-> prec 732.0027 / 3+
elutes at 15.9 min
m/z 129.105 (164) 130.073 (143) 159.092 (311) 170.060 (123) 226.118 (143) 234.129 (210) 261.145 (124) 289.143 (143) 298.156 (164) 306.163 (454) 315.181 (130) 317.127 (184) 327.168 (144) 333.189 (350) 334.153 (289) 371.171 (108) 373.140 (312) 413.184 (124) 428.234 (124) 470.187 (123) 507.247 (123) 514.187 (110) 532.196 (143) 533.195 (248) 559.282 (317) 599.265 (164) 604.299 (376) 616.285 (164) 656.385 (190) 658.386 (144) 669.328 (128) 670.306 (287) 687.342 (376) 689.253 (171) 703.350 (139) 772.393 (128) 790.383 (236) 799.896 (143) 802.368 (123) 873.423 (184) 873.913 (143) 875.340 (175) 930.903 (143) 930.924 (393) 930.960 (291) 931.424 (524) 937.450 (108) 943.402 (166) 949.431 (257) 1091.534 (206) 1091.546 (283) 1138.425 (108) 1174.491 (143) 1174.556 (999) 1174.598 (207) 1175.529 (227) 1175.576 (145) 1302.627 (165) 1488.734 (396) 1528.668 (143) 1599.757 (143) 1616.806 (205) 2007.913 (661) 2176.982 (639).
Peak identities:
immonium W: 159.092
internal PQ: 226.118
a2: 306.163
y2-H2O: 315.181
y2: 333.189
b2: 334.153
internal DQPE: 470.187
y4: 559.282
y5-H2O: 669.328
y5-NH3: 670.306
y5: 687.342
b5-NH3: 689.253
y12-H2O²⁺: 799.896
y6: 802.368
y13²⁺: 873.423
b6-NH3: 875.340
y14²⁺: 930.924
b14²⁺: 931.424
y7: 949.431
y9: 1174.556
y10: 1302.627
y11: 1488.734
y12-NH3: 1599.757
y12: 1616.806
y15: 2007.913
ID: WFDEQWKPQFDQPEWK
ID confidence: confident
Competing matches: none in contention
Elemental formula: C106H136N24O28; Calculated mass: 2192.9956 Da; Bond coverage: 12 of 15; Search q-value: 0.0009; Residues the ladder does not order: P8-Q9, P13-E14, W15-K16

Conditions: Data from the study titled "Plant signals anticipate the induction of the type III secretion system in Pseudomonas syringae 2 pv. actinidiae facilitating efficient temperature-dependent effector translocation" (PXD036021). The sample under study is from Pseudomonas syringae. Culture supernatants concentrated (3 kDa), acetone precipitated, solubilized in urea/thiourea/CHAPS, trypsin digested; micro-LC C18, TripleTOF 5600+, DDA and DIA (SWATH) label-free. Proteins were digested with trypsin. Which instrument? TripleTOF 5600.